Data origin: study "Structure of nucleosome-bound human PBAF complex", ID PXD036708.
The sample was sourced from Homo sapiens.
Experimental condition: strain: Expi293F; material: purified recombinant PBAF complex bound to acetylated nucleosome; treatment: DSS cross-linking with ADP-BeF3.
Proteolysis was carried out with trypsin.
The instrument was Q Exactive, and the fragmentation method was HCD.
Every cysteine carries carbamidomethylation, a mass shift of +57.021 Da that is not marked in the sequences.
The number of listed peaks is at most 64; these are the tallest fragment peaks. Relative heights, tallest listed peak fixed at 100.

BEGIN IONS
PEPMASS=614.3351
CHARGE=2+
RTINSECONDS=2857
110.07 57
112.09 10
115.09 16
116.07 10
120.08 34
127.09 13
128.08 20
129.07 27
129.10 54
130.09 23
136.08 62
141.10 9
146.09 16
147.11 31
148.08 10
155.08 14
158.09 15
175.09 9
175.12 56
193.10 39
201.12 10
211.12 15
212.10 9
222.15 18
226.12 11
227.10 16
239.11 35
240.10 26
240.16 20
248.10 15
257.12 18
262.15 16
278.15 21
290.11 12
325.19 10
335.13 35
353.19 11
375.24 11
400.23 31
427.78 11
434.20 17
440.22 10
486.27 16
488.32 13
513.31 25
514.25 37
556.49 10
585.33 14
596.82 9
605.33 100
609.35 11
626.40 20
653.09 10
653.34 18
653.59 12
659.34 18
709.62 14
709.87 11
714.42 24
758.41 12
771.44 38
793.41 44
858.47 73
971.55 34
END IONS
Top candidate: QQISGPELLSR (prob. 0.99)
Mods: none; Formula: C52H90N16O18; Intensity explained: 32%; Cleavages seen: 8 of 10; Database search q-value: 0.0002; Protein match: E3 ubiquitin-protein ligase RLIM (RLIM, Q9NVW2); Protein's organism: Homo sapiens; Measured neutral mass: 1226.656 Da; Order not shown by the fragments: P6-E7
Fragment annotation: 112.09 = immonium R-NH3; 158.09 = y1-NH3; 175.12 = y1; 239.11 = b2-H2O; 240.10 = b2-NH3; 257.12 = b2; 262.15 = y2; 375.24 = y3; 440.22 = b4-NH3; 488.32 = y4; 605.33 = p-H2O++; 714.42 = y6; 771.44 = y7; 858.47 = y8; 971.55 = y9